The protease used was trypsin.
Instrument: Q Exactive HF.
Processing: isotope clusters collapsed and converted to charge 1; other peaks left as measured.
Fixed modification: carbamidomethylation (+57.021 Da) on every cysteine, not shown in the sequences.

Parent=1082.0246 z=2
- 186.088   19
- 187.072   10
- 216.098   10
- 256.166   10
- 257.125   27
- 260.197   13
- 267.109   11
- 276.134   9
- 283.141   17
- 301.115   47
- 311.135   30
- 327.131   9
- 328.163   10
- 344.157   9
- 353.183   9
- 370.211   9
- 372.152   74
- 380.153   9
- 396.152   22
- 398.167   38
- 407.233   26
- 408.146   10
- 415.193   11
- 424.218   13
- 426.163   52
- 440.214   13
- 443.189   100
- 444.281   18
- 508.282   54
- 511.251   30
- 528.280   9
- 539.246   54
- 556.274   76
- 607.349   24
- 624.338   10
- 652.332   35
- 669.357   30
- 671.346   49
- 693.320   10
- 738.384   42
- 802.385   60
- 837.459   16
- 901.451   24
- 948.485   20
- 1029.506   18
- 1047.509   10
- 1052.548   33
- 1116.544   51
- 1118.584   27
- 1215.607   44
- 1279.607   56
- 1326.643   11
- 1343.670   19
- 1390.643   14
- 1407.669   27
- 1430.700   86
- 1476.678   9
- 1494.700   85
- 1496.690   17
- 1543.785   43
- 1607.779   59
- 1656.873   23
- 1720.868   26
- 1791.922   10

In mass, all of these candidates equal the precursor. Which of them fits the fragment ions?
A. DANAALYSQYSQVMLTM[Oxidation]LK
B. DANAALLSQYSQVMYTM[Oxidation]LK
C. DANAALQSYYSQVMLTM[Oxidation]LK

The answer is B. Matched b and y ions per candidate: 11 for A, 20 for B and 11 for C.

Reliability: 0.99
Labelled peaks: 443.189 b5, 1430.700 y12-64, 1494.700 y12, 556.274 b6, 372.152 b4, 802.385 y6, 1607.779 y13, 1279.607 y10, 508.282 y4, 539.246 b6-17, 426.163 b5-17, 1116.544 y9, 671.346 y5, 301.115 b3, 1215.607 y10-64, 1543.785 y13-64, 738.384 b8-18, 652.332 b7-17, 1052.548 y9-64, 669.357 b7, 257.125 internal-ANA, 1407.669 y11, 1720.868 y14, 407.233 y3, 901.451 y7, 607.349 y5-64, 1656.873 y14-64, 1343.670 b13-18, 186.088 internal-AN, 444.281 y4-64, 1029.506 y8, 837.459 y7-64, 1390.643 y11-17, 260.197 y2, 415.193 a5, 328.163 internal-ANAA, 1047.509 b10, 187.072 b2, 216.098 internal-SQ, 256.166 internal-AAL, 370.211 internal-NAAL, 1476.678 y12-18, 528.280 a6, 344.157 a4